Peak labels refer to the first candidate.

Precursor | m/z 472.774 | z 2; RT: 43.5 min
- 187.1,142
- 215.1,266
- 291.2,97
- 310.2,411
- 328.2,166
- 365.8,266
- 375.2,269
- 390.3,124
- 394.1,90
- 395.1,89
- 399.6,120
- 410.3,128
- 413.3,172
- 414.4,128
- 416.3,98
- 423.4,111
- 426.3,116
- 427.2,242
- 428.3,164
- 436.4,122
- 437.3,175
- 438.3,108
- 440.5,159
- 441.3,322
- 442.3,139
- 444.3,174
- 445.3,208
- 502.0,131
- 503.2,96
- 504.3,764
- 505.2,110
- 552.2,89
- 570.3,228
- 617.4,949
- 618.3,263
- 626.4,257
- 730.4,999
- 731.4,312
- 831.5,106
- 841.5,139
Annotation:
m/z 730.4: y6
m/z 617.4: y5
m/z 504.3: y4
m/z 310.2: b3-H2O
m/z 441.3: b4
m/z 731.4: y6 iso1
m/z 375.2: y3
m/z 215.1: b2
m/z 365.8: y6++
m/z 618.3: y5 iso1
m/z 570.3: b5
m/z 413.3: a4
m/z 328.2: b3
m/z 187.1: a2
m/z 423.4: b4-H2O
m/z 505.2: y4 iso1
m/z 831.5: y7
m/z 416.3: y7++
m/z 552.2: b5-H2O
Plausible peptides:
1) LTILEAER	confident
PTMs: none; Formula: C41H73N11O14; Calculated monoisotopic mass: 943.5338 Da; Cleavages seen: 5 of 7; Species: Trypanosoma cruzi; Measured neutral mass: 943.533 Da

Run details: Sample origin: Trypanosoma cruzi Dm28c. Conditions of this sample: strain: Dm28c; genotype: wild type. Proteolytic enzyme: trypsin. Mass spectrometer used: LTQ Orbitrap XL ETD. Expect fragment mass errors of up to 0.5 m/z.